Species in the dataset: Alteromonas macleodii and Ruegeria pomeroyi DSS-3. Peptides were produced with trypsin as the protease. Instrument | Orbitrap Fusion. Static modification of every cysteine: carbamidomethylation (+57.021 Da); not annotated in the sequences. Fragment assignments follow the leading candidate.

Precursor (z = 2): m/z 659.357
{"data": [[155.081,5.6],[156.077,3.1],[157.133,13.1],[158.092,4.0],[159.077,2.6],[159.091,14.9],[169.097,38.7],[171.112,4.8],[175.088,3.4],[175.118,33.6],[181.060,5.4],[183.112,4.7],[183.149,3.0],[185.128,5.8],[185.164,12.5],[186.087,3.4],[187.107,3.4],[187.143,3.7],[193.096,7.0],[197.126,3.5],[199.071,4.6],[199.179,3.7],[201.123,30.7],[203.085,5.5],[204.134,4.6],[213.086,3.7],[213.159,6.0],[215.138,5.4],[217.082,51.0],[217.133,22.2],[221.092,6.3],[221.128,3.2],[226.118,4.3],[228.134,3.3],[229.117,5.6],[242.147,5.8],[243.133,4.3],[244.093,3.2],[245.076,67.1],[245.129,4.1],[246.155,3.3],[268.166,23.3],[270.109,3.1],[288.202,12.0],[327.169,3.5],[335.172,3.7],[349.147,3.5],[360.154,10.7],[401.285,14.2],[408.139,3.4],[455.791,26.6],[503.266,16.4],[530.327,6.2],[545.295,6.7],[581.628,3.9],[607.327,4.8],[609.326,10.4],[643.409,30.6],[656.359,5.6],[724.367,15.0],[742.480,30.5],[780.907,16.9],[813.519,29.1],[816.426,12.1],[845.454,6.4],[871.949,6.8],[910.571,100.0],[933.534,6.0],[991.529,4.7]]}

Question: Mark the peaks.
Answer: 175.118: y(1); 288.202: y(2); 401.285: y(3); 530.327: y(4); 643.409: y(5); 742.480: y(6); 813.519: y(7); 910.571: y(8); 455.791: y(8)++; 245.076: b(2); 408.139: b(3); 158.092: y(1)-NH3; 217.082: a(2); 169.097: int(PA); 171.112: int(AV); 185.164: int(VL-CO); 213.159: int(VL); 215.138: int(LE-CO); 243.133: int(LE); 268.166: int(PAV)

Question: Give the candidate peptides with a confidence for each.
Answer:
1. DEYPAVLEILR	0.99